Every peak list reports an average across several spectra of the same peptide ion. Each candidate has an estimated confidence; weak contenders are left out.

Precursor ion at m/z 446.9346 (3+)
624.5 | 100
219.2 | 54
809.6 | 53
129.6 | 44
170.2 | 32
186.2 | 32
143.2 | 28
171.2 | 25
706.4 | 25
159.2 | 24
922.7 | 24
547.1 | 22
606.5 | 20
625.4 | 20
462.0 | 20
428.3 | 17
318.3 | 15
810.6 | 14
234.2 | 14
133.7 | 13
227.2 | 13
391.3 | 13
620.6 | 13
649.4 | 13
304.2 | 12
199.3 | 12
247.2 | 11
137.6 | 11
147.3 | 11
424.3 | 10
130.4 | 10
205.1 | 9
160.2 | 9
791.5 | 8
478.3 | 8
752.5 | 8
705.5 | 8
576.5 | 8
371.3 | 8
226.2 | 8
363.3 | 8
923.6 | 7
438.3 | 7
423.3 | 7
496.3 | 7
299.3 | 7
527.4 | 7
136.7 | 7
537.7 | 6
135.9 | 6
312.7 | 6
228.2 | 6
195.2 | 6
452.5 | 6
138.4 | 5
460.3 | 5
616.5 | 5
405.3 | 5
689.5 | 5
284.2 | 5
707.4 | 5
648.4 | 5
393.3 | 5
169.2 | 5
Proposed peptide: VFGIIGKPVGHSK (prob. 99%)
Mods: none
Interpreted peaks:
- 147.3: y1
- 234.2: y2
- 371.3: y3
- 186.2: y3 2+
- 428.3: y4
- 527.4: y5
- 624.5: y6
- 312.7: y6 2+
- 752.5: y7
- 809.6: y8
- 405.3: y8 2+
- 922.7: y9
- 462.0: y9 2+
- 547.1: y11 2+
- 620.6: y12 2+
- 247.2: b2
- 304.2: b3
- 606.5: y6-H2O
- 791.5: y8-H2O
- 219.2: a2
- 625.4: y6 isotope
- 810.6: y8 isotope
- 923.6: y9 isotope

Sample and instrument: The sample is from Zea mays. Fragment ions were generated by HCD. Fragment masses are of low resolution, good to about 0.5 m/z.